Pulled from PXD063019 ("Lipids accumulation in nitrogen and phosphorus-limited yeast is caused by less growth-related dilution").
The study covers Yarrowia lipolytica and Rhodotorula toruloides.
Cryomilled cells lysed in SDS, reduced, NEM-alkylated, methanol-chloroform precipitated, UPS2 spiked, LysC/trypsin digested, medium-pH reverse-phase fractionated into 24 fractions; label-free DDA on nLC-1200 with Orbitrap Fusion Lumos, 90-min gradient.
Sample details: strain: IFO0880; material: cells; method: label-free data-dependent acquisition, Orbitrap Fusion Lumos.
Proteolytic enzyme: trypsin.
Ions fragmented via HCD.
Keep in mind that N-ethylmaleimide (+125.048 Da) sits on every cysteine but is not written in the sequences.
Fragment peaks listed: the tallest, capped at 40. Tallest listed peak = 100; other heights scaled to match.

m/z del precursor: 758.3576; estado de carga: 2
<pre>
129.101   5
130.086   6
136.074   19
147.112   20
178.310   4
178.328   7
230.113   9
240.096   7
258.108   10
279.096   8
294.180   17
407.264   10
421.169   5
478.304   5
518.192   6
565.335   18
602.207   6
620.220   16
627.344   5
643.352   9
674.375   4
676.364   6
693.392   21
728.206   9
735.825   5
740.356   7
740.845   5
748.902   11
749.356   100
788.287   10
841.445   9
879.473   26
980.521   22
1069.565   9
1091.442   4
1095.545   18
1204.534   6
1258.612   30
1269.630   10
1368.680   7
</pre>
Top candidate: QEYDTWQSAIFK, probability 0.99
Precursor error: -2.3 ppm
Intensity explained: 77%
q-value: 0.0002
Matched peaks:
129.101,y(1)-H2O
130.086,y(1)-NH3
136.074,immonium Y
147.112,y(1)
230.113,a(2)
240.096,b(2)-H2O
258.108,b(2)
279.096,internal YD
294.180,y(2)
407.264,y(3)
421.169,b(3)
478.304,y(4)
518.192,b(4)-H2O
565.335,y(5)
620.220,b(5)-NH3
676.364,y(6)-NH3
693.392,y(6)
749.356,p-H2O²⁺
879.473,y(7)
980.521,y(8)
1091.442,b(9)-H2O
1095.545,y(9)
1204.534,b(10)-H2O
1258.612,y(10)